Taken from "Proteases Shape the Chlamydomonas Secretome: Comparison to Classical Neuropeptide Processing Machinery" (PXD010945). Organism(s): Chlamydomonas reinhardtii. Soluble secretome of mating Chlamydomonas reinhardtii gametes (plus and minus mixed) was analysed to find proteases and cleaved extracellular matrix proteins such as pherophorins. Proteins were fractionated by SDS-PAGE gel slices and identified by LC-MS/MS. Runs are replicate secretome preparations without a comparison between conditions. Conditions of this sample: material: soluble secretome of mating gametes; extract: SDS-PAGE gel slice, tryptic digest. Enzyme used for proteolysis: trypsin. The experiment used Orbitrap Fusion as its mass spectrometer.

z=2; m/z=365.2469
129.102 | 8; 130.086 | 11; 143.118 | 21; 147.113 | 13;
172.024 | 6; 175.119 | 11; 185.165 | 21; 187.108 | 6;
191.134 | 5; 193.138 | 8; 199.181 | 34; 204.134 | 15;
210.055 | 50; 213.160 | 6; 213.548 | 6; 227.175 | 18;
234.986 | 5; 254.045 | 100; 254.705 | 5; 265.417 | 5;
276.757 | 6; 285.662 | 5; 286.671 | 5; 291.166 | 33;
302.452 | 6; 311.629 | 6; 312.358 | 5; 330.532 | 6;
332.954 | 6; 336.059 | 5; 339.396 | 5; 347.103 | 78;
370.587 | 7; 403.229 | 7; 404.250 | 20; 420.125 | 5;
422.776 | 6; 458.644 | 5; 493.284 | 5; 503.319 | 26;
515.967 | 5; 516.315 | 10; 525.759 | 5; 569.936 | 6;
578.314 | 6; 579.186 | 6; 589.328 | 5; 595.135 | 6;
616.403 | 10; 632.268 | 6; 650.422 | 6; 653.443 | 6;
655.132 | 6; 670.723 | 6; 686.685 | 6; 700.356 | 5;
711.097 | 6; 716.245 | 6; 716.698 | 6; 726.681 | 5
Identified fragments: [(147.113, "y1"), (204.134, "y2"), (291.166, "y3"), (404.250, "y4"), (503.319, "y5"), (616.403, "y6"), (227.175, "b2"), (129.102, "y1-H2O"), (130.086, "y1-NH3"), (187.108, "y2-NH3"), (199.181, "a2")]
Candidates, best first:
1) LLVLSGK | very strong
Molecular formula: C34H64N8O9
Precursor error: -0.5 ppm
Bonds covered: 6 of 6
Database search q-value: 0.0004
Protein: Cytosolic Fe-S cluster assembly factor NBP35 (NBP35, A0A2K3D1T4)
Protein's organism: Chlamydomonas reinhardtii
Order not shown by the fragments: none